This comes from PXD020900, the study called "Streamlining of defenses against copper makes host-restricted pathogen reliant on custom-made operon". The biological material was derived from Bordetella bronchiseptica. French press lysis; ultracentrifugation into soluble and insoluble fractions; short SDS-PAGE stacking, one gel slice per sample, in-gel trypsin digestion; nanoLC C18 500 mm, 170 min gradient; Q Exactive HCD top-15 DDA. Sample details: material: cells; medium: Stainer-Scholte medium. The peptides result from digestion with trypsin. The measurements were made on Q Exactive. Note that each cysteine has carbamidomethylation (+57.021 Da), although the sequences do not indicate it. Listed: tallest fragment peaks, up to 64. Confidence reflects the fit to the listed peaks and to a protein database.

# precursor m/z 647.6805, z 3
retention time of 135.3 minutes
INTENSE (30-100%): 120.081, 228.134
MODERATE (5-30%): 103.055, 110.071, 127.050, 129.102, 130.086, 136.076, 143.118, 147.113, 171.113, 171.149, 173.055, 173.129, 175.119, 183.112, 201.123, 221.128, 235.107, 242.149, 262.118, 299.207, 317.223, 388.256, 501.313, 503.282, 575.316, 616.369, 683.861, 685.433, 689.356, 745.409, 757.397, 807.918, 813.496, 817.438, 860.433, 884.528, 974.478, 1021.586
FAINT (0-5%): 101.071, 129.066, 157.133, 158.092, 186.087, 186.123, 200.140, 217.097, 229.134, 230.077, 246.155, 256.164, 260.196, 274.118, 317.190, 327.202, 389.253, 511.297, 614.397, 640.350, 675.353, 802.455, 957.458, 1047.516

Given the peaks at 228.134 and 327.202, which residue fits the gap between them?
The spacing of 99.068 matches valine (V), whose residue mass is 99.068.

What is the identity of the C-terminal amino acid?
Arginine (R).

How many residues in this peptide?
20 amino acid residues.

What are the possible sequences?
AGVVTFSSGNHAQAIALAAR, probability 0.99

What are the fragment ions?
| m/z | ion |
|---|---|
| 120.081 | Imm-F |
| 228.134 | b3 |
| 110.071 | Imm-H |
| 175.119 | y1 |
| 884.528 | y9 |
| 813.496 | y8 |
| 183.112 | int VT-H2O |
| 685.433 | y7 |
| 501.313 | y5 |
| 201.123 | int VT |
| 683.861 | y14²⁺ |
| 807.918 | y16²⁺ |
| 575.316 | b6 |
| 173.129 | int VT-CO |
| 757.397 | y15²⁺ |
| 235.107 | int FS |
| 299.207 | a4 |
| 1021.586 | y10 |
| 614.397 | y6 |
| 200.140 | a3 |
| 158.092 | y1-NH3 |
| 129.066 | b2 |
| 217.097 | int FS-H2O |
| 101.071 | a2 |
| 229.134 | b3 M+1 |
| 675.353 | y14-NH3²⁺ |
| 317.190 | y3 |
| 640.350 | y13²⁺ |
| 256.164 | int GVV |
| 327.202 | b4 |
| 511.297 | y10²⁺ |
| 246.155 | y2 |

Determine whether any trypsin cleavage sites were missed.
There are none.

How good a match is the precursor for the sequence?
Calculated m/z 647.6815 implies an error of -1.6 ppm.

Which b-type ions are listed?
b2, b3, b4 and b6.

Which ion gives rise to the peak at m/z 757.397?
At m/z 757.397: y15²⁺, corresponding to the last 15 residues (FSSGNHAQAIALAAR), charge 2+.